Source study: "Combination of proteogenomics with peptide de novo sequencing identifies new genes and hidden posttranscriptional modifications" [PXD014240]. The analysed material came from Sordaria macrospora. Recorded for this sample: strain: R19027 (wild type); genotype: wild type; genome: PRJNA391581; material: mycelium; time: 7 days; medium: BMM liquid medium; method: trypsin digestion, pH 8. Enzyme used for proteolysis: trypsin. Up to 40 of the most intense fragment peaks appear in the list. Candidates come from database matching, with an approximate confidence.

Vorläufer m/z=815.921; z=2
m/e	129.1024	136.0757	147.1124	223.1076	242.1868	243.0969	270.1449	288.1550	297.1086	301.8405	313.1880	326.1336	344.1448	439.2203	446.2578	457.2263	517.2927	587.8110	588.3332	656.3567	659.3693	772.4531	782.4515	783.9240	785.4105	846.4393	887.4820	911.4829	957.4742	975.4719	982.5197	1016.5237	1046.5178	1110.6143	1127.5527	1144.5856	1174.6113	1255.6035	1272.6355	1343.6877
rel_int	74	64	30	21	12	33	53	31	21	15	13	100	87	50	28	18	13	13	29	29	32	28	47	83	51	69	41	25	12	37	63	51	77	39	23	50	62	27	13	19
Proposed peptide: SSLAQQEDIAAAAVEK
Confidence: 99%
Formula: C68H115N19O27
Theoretical neutral mass: 1629.8210 Da
Explained intensity: 35%
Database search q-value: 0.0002
Source protein: Myosin type II heavy chain (SMACR_01243, A0A8S8ZIF4)
Protein positions: 2140-2155
Measured neutral mass: 1629.827 Da
Assignments: 129.1024 (y(1)-H2O); 147.1124 (y(1)); 270.1449 (b(3)-H2O); 288.1550 (b(3)); 313.1880 (internal LAQ); 446.2578 (y(4)); 517.2927 (y(5)); 588.3332 (y(6)); 659.3693 (y(7)); 772.4531 (y(8)); 887.4820 (y(9)); 1016.5237 (y(10)); 1127.5527 (y(11)-NH3); 1144.5856 (y(11)); 1255.6035 (y(12)-NH3); 1272.6355 (y(12)); 1343.6877 (y(13))